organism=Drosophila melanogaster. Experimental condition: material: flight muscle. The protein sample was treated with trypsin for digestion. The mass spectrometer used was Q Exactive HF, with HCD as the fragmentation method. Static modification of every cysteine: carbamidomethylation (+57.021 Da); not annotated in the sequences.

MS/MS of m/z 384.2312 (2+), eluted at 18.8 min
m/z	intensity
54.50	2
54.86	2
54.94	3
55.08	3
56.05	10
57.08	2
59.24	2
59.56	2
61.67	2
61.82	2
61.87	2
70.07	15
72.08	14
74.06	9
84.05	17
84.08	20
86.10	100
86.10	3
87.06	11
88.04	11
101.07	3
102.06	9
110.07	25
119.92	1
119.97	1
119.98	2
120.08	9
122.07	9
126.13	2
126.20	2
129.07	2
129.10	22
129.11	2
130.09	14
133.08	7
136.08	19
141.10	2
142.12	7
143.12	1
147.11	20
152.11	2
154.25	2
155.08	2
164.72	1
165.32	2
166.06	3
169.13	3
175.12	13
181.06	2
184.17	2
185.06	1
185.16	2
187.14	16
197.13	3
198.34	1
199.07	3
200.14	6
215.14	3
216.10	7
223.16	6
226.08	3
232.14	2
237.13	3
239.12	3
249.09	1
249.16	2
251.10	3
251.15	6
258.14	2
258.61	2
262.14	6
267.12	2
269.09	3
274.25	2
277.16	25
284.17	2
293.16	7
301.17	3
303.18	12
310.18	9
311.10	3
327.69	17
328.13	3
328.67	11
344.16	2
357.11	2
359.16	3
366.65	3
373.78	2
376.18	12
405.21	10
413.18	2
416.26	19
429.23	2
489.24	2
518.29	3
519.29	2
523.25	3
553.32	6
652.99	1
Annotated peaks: 74.06: T immonium, 86.10: L/I immonium, 110.07: H immonium, 129.11: R immonium, 175.12: y1+, 187.14: a2+, 197.13: b2-H2O+, 215.14: b2+, 232.14: y2+, 277.16: y5++, 303.18: y3+, 327.69: y6++, 416.26: y4+, 553.32: y5+
Candidates, best first:
  ITHLAGR	confident
Modified residues: none
Chemical formula: C33H58N12O9
Theoretical neutral mass: 766.4450 Da
Share of listed intensity explained: 37%
Backbone bonds with an ion: 6 of 6
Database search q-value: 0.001
Neutral mass: 766.448 Da